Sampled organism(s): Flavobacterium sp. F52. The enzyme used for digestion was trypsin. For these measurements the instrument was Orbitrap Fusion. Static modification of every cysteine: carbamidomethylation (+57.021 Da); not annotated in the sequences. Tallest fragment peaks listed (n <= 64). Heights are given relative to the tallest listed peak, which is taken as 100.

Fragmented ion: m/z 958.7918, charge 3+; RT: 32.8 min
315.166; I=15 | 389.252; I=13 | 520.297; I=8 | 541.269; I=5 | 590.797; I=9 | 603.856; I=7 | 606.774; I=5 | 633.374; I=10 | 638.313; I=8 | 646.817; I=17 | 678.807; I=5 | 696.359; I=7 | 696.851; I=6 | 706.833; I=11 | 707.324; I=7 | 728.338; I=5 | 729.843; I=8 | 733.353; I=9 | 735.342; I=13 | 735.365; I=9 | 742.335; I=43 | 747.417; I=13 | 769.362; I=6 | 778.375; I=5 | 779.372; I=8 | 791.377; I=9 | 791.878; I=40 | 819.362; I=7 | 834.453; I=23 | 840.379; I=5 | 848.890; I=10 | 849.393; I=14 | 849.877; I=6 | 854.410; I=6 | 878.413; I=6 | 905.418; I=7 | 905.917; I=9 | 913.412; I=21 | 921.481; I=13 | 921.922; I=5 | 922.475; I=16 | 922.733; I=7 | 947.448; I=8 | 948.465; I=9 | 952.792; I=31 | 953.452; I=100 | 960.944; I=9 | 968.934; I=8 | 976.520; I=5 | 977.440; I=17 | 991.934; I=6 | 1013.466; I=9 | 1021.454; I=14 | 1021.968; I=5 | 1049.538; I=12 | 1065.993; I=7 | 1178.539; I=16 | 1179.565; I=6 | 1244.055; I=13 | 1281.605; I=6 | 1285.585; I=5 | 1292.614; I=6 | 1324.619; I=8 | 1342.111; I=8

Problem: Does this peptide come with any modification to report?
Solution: No.

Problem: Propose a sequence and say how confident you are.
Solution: LNSPESYKEYSNAVNEQSSNLMTIR
Confidence: 0.99
Other candidates: none

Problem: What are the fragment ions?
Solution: b13++ 742.34, b14++ 791.88, precursor-H2O+++ 952.79, y7 834.45, b16++ 913.41, b17++ 977.44, y11++ 646.82, b3 315.17, b15++ 13C 849.39, y6 747.42, y3 389.25, y8 921.48, y9 1049.54, b12++ 706.83, b15++ 848.89, y5 633.37, y16-NH3++ 13C 905.92, y11-NH3++ 638.31, b17-NH3++ 968.93, b24-NH3++ 1342.11, y4 520.30, y16-NH3++ 905.42, y12++ 696.36, y11 1292.61, b15-NH3++ 840.38, b23-NH3++ 1285.59, b5 541.27

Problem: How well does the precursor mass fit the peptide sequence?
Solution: Error +1.2 ppm vs. calculated m/z 958.7907.

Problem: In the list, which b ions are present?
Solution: b3, b5, b12, b13, b14, b15, b16 and b17.

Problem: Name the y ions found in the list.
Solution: y3, y4, y5, y6, y7, y8, y9, y11 and y12.